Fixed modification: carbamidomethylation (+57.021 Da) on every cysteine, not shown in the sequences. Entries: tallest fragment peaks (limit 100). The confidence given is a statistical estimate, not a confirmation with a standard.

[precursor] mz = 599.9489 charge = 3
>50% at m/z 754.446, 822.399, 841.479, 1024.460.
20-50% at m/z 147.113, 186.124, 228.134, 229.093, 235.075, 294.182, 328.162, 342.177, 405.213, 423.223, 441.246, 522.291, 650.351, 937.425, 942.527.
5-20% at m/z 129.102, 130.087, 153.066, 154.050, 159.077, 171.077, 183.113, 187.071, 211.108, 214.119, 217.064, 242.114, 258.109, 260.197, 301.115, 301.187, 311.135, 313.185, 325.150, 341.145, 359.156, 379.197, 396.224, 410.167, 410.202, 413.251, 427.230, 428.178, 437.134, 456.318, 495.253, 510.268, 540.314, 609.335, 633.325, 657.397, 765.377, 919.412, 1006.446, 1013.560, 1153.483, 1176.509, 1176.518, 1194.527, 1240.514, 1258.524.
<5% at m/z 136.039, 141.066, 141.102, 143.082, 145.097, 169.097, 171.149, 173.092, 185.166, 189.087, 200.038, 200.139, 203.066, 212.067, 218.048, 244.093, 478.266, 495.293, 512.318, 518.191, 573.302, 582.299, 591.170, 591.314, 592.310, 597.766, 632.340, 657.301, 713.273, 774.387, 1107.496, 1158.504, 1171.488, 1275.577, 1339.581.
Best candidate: INNVVSM[Oxidation]SDGDQVEFK - 99%
Mods: oxidation on M7 | Error: -0.1 ppm | Matched intensity: 62% | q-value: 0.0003 | From protein: Uncharacterized protein (NVIE_016740, A0A060HS03) | Order taken from the database: I1-N2
Peaks accounted for: 129.102 (y1-H2O) | 130.087 (y1-NH3) | 147.113 (y1) | 186.124 (int NV-CO) | 200.139 (a2) | 203.066 (int SD) | 211.108 (b2-NH3) | 214.119 (int NV) | 217.064 (int SM[Oxidation]-H2O) | 228.134 (b2) | 229.093 (int NN) | 235.075 (int SM[Oxidation]) | 244.093 (int DQ) | 294.182 (y2) | 301.115 (int GDQ) | 313.185 (int NVV) | 325.150 (b3-NH3) | 328.162 (int NNV) | 342.177 (b3) | 405.213 (y3-H2O) | 413.251 (a4) | 423.223 (y3) | 427.230 (int NNVV) | 437.134 (int SM[Oxidation]SD) | 441.246 (b4) | 512.318 (a5) | 522.291 (y4) | 540.314 (b5) | 609.335 (b6-H2O) | 632.340 (y5-H2O) | 633.325 (y5-NH3) | 650.351 (y5) | 765.377 (y6) | 774.387 (b7) | 822.399 (y7) | 919.412 (y8-H2O) | 937.425 (y8) | 1006.446 (y9-H2O) | 1024.460 (y9) | 1107.496 (y10-CH4SO) | 1153.483 (y10-H2O) | 1171.488 (y10) | 1194.527 (y11-CH4SO) | 1240.514 (y11-H2O) | 1258.524 (y11) | 1339.581 (y12-H2O)

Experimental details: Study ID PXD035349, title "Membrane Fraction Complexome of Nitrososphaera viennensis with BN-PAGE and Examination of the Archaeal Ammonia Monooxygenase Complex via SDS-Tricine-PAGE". The sample under study is from Nitrososphaera viennensis EN76. Recorded for this sample: strain: EN76; material: membrane fraction; medium: freshwater medium with ammonium chloride and pyruvate; setting: continuous bioreactor culture; extract: n-dodecyl-beta-D-maltoside solubilised membrane proteins, gel bands. Proteins were cut into peptides with trypsin. The peptides were measured on Q Exactive HF. Where isotope peaks gave a fragment's charge, it was converted to its singly charged m/z.